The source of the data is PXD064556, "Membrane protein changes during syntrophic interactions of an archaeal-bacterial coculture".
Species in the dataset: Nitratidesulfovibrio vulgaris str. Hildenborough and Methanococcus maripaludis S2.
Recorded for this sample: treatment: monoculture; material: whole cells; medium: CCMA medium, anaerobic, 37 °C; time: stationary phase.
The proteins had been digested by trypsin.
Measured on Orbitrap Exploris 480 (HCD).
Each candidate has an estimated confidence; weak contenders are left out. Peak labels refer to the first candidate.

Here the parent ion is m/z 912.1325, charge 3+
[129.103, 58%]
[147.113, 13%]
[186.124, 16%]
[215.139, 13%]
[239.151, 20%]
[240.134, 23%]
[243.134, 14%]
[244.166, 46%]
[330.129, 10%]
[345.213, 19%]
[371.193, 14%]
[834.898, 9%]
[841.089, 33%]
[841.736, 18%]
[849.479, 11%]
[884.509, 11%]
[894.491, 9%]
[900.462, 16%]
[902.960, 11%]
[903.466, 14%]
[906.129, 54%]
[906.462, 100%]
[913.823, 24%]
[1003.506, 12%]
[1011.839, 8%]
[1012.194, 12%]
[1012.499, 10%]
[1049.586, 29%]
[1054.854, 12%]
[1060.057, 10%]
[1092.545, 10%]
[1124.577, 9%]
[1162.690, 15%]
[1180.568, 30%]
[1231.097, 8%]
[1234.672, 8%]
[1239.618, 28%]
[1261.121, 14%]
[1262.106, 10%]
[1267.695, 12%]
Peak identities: 129.103: y1-H2O, 147.113: y1, 215.139: internal EL-CO, 239.151: b2-H2O, 240.134: b2-NH3, 243.134: internal EL, 244.166: y2, 345.213: y3, 834.898: b14-NH3 2+, 849.479: y7, 906.129: prec-H2O 3+, 906.462: prec-NH3 3+, 1003.506: y17 2+, 1049.586: y9, 1060.057: y18 2+, 1124.577: y19 2+, 1162.690: y10, 1180.568: y20-NH3 2+, 1231.097: y21-NH3 2+, 1239.618: y21 2+
Assignment: QKTEELNDNENEKISLYELVTPK
Confidence: 0.90
Theoretical neutral mass: 2733.3709 Da
Precursor error: +1.8 ppm
Share of listed intensity explained: 66%
Bond coverage: 10 of 22
Source protein: Lysine--tRNA ligase (lysS, P0CW67)
Protein positions: 342-364
Organism: Methanococcus maripaludis
Order not shown by the fragments: Q1-K2, T3-E4, N7-K13, S15-L16, Y17-V20